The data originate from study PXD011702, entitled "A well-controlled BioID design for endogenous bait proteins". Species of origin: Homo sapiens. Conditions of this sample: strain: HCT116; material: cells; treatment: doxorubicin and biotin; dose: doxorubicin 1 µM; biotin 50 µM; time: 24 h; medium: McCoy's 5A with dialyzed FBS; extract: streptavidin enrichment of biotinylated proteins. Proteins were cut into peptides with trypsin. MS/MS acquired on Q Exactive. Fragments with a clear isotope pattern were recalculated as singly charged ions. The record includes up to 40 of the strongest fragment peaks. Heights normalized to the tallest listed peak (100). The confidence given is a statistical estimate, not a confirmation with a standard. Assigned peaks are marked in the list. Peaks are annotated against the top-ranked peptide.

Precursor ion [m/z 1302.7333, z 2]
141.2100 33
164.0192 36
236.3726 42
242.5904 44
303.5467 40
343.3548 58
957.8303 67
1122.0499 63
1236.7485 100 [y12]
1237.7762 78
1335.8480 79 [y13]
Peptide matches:
1) EASQEQPVSLTVVGPVLDVLAALLR - 60%
Observed mass: 2603.452 Da